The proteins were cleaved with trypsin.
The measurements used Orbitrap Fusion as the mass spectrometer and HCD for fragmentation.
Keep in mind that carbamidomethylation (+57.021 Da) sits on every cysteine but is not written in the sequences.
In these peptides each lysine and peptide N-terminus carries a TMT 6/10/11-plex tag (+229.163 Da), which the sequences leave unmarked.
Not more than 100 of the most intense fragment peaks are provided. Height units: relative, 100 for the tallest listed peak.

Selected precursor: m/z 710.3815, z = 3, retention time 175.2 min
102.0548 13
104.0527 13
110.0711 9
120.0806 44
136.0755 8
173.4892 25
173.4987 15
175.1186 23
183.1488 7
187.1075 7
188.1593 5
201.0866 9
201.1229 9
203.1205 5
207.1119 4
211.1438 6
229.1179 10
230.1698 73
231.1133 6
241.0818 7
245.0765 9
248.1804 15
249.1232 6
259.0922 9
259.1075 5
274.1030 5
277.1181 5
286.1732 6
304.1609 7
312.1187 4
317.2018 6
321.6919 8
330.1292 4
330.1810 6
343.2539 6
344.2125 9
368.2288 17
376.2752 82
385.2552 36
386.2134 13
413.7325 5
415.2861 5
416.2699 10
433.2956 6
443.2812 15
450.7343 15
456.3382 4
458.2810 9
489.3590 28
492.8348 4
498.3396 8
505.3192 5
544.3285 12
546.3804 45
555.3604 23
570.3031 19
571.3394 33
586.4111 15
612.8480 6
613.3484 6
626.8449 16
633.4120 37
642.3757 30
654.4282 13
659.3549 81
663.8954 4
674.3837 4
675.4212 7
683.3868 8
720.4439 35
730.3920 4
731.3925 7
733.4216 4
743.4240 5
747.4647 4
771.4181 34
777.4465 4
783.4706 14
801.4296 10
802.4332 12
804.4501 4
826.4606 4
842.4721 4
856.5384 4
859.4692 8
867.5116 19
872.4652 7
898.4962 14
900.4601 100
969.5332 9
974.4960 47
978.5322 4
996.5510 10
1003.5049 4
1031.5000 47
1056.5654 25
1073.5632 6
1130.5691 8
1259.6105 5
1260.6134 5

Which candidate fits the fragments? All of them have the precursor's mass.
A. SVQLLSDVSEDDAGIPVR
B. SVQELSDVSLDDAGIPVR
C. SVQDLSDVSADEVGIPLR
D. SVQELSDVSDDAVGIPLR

Choice C, SVQDLSDVSADEVGIPLR. Counting the matched b and y ions gives 4 for A, 4 for B, 16 for C and 8 for D.

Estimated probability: 99%
Interpreted peaks: b4 = 659.3549, intact tag = 230.1698, b7 = 974.4960, y3 = 385.2552, y10 = 1056.5654, y5 = 555.3604, y1 = 175.1186, y3-NH3 = 368.2288, y8 = 898.4962, y7 = 783.4706, imm E = 102.0548, y6 = 654.4282, b3 = 544.3285, b2 = 416.2699, y9 = 969.5332, b6 = 859.4692, y4 = 498.3396, b8 = 1073.5632, b1 = 317.2018, internal SAD = 274.1030
Looks chimeric with: NVQAEEMVEFSSGLK, charge 3, m/z 709.38; its peaks: y1 = 376.2752, b2 = 443.2812, y2 = 489.3590, y3 = 546.3804, b3 = 571.3394, y4 = 633.4120, b4 = 642.3757, y5 = 720.4439, b5 = 771.4181, y6 = 867.5116, b6 = 900.4601, y7 = 996.5510, b7 = 1031.5000, b8 = 1130.5691, b9 = 1259.6105